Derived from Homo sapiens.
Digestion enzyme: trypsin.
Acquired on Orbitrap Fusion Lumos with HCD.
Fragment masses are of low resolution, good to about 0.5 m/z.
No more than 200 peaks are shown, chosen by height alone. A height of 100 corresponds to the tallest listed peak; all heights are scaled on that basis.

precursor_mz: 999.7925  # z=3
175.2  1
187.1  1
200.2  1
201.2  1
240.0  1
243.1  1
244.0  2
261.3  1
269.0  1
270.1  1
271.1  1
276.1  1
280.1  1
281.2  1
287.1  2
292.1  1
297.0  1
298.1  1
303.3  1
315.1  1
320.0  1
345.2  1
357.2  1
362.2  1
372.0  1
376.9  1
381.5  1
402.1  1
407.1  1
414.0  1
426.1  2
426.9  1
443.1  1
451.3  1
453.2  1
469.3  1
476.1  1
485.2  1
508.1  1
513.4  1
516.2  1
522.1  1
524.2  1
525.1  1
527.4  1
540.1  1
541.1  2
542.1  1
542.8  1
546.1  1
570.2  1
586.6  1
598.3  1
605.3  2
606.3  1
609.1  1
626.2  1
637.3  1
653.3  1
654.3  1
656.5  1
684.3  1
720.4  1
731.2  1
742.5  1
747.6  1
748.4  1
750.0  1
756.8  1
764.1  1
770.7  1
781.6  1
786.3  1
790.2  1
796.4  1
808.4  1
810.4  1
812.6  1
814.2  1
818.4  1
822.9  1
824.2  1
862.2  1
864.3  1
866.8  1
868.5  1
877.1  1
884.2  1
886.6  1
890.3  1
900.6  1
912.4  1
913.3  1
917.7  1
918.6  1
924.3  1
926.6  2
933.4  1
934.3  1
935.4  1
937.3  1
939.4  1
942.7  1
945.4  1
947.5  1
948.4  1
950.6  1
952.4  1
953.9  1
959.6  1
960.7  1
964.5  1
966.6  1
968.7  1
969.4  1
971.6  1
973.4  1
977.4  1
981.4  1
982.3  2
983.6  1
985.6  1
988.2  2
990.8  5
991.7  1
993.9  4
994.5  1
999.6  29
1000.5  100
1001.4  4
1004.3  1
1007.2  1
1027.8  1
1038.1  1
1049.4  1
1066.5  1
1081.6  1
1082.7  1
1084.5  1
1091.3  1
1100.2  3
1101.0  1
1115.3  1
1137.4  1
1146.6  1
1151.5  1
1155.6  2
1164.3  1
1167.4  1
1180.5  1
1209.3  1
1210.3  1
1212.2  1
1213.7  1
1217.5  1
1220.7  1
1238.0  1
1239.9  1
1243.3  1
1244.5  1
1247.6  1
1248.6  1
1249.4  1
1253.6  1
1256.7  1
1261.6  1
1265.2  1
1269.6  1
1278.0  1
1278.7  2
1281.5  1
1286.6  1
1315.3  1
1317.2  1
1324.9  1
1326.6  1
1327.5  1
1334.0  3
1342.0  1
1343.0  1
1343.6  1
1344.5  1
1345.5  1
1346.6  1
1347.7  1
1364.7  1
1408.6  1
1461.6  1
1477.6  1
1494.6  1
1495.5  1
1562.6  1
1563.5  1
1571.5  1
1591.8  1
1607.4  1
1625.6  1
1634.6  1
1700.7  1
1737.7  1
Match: QWQDLQGEIEAHTDVYHNLDENSQK (confident)
Modifications: none | Precursor error: +0.7 ppm | Explained intensity: 12% | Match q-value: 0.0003 | From protein: Dystrophin (DMD, P11532) | Residues: 2737-2761 | Organism: Homo sapiens
Peaks accounted for:
993.9 → parent-H2O³⁺
1100.2 → y19²⁺
287.1 → a2
426.1 → b3-NH3
605.3 → y5
1562.6 → y13
345.2 → y3-NH3
1164.3 → y20²⁺
315.1 → b2
1247.6 → y10
947.5 → y8
1084.5 → y9
1220.7 → y21²⁺
654.3 → b5-NH3
653.3 → b5-H2O
362.2 → y3
950.6 → y16²⁺
1278.0 → y22²⁺
476.1 → y4
1346.6 → y11
1066.5 → y9-H2O
1461.6 → y12
948.4 → y8 iso1
720.4 → y6
606.3 → y5 iso1
1261.6 → b21²⁺
1563.5 → y13 iso1
1347.7 → y11 iso1
1248.6 → y10 iso1